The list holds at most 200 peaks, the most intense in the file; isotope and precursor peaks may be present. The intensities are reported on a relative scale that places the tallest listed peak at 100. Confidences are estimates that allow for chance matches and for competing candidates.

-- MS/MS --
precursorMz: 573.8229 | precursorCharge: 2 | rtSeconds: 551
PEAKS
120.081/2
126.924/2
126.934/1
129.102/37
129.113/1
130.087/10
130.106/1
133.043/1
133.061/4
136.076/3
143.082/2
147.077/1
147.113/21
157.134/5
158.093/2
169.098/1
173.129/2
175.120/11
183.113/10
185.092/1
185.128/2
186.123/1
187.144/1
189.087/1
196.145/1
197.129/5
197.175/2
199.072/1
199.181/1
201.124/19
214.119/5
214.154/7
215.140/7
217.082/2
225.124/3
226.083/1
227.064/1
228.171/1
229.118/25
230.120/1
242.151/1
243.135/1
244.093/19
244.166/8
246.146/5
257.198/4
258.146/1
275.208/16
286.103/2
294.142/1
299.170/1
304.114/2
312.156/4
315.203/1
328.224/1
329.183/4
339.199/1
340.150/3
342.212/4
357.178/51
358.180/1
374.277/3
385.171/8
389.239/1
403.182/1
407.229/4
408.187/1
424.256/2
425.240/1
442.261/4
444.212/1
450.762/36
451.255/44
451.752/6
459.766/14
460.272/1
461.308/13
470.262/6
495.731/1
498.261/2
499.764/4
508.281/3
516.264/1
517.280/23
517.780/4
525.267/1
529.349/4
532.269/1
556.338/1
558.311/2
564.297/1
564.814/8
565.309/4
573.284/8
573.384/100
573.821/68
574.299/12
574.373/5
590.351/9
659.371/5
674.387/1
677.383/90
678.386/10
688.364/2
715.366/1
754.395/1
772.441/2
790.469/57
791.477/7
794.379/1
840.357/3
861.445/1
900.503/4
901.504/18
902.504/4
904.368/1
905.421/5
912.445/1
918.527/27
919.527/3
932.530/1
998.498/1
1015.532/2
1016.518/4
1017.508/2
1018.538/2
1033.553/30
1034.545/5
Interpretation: LDQISESVKK
P(correct): 0.99
Modifications: none; Elemental formula: C49H87N13O18; Monoisotopic mass: 1145.6292 Da; Precursor error: +1.8 ppm; Explained intensity: 70%; Neutral mass: 1145.631 Da; Order not shown by the fragments: none
Annotation:
147.113  y1
275.208  y2
374.277  y3
461.308  y4
590.351  y5
677.383  y6
339.199  y6(2+)
790.469  y7
918.527  y8
459.766  y8(2+)
1033.553  y9
517.280  y9(2+)
229.118  b2
357.178  b3
470.262  b4
129.102  y1-18
130.087  y1-17
257.198  y2-18
659.371  y6-18
901.504  y8-17
450.762  y8-18(2+)
451.255  y8-17(2+)
1016.518  y9-17
340.150  b3-17
201.124  a2
329.183  a3
564.814  precursor-18(2+)
573.821  precursor(2+)
189.087  int. SE-28
199.072  int. SE-18
214.154  int. QI-28
217.082  int. SE
228.171  int. VK
242.151  int. QI
244.093  int. DQ
286.103  int. SES-18
304.114  int. SES
315.203  int. SVK
403.182  int. SESV
444.212  int. DQIS
130.106  y1-18 13C
230.120  b2 13C
358.180  b3 13C
451.752  y8-17(2+) 13C
460.272  y8(2+) 13C
517.780  y9(2+) 13C
678.386  y6 13C
791.477  y7 13C
902.504  y8-17 13C
919.527  y8 13C

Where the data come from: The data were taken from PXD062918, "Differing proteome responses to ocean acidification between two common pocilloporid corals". The biological material was derived from Stylophora pistillata. Recorded for this sample: material: whole body tissue; treatment: seawater pCO2 ~940 ppm; time: 62 days; medium: seawater at 28 C; method: Q Exactive HF, label-free. The enzyme used for digestion was trypsin. Fragmentation was carried out by HCD.